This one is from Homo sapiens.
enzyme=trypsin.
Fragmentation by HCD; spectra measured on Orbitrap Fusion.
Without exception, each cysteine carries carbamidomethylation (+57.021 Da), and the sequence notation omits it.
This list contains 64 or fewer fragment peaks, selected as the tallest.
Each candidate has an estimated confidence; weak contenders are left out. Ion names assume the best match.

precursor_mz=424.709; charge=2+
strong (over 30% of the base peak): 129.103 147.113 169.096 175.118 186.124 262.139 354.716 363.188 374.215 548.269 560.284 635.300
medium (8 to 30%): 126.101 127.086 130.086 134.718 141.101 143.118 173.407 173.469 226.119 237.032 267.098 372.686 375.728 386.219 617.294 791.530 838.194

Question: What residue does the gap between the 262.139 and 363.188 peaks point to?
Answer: For a gap of 101.049, the match is threonine (T), with residue mass 101.048.

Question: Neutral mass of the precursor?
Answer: 847.403 Da, the result of (m/z minus 1.00728) times 2.

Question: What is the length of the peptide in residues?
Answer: Length: 8 residues.

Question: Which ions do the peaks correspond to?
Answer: 186.12 = a2; 635.30 = y6; 129.10 = y1-H2O; 363.19 = y3; 262.14 = y2; 548.27 = y5; 147.11 = y1; 617.29 = y6-H2O; 130.09 = y1-NH3

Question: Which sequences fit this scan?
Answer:
- NVSGQTDK | 0.98

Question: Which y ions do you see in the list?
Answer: y1, y2, y3, y5 and y6.

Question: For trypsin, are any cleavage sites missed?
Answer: No, none.

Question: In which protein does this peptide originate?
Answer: Centrosomal protein of 170 kDa (CEP170, Q5SW79), residues 768 to 775.

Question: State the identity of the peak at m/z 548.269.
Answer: The peak at m/z 548.269 belongs to y5, i.e. the last 5 residues (GQTDK), charge 1+.